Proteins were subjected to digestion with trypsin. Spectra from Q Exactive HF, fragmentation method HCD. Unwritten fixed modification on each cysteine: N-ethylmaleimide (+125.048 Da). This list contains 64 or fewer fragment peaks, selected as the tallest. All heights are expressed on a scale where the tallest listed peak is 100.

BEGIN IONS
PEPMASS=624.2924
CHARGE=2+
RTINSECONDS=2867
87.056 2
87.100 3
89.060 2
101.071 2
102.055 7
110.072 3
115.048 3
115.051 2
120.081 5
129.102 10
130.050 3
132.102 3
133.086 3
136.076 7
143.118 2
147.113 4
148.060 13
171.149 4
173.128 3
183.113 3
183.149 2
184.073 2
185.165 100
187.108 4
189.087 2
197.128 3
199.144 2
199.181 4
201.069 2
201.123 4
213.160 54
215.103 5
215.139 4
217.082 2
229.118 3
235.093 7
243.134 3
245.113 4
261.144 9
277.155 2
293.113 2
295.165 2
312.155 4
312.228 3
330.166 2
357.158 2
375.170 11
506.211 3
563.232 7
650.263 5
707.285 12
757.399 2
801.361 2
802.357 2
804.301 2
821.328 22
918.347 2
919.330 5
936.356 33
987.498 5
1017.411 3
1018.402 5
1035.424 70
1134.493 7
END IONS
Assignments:
87.056: Imm-N
129.102: y1-H2O+
147.113: y1+
171.149: VV-CO internal
185.165: a2+
187.108: VD-CO internal
199.144: VV internal
213.160: b2+
215.103: VD internal
312.228: b3+
357.158: y2-H2O+
375.170: y2+
506.211: y3+
563.232: y4+
650.263: y5+
707.285: y6+
804.301: y7-NH3+
821.328: y7+
918.347: y8-H2O+
919.330: y8-NH3+
936.356: y8+
1017.411: y9-H2O+
1018.402: y9-NH3+
1035.424: y9+
1134.493: y10+
Candidate sequences:
1. LVVDNGSGMCK - 99%
Modified residues: only the fixed ones; Chemical formula: C51H86N14O18S2; Monoisotopic mass: 1246.5686 Da; Precursor mass error: +1.3 ppm; Matched intensity: 73%; Cleavages seen: 10 of 10; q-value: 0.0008; Precursor neutral mass: 1246.570 Da